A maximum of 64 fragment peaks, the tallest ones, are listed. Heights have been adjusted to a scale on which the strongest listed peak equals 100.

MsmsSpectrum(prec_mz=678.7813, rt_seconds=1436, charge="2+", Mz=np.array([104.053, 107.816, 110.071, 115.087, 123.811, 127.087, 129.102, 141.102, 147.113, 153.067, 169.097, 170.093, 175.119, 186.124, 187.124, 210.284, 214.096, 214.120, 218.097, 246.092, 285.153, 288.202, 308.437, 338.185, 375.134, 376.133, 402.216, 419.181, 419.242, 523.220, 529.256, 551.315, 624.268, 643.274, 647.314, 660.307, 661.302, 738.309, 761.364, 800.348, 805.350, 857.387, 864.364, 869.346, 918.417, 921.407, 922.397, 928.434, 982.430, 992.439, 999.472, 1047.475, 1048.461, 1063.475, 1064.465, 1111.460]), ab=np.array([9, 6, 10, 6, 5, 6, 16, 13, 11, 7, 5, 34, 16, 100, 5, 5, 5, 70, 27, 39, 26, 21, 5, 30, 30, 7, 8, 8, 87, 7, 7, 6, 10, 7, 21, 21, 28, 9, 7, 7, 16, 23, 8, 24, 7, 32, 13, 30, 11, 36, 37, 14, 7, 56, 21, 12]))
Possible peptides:
1. NMEIMNTM[Oxidation]NDK (confidence 0.90)
PTMs: oxidation on M8
Chemical formula: C52H89N15O21S3
Precursor error: -2.9 ppm
Bonds covered: 7 of 10
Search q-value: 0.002
Organism: Saccharomyces cerevisiae
Observed mass: 1355.548 Da
Stretches of unproven order: N1-M2, M8-D10
Peak identities: 147.113 is y1, 523.220 is y4, 624.268 is y5, 738.309 is y6, 869.346 is y7, 982.430 is y8, 1111.460 is y9, 246.092 is b2, 375.134 is b3, 129.102 is y1-18, 805.350 is y7-64, 1047.475 is y9-64, 218.097 is a2, 104.053 is immonium M

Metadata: The sample was sourced from Saccharomyces cerevisiae. Protease for the digest: trypsin. MS2 fragmentation method: HCD.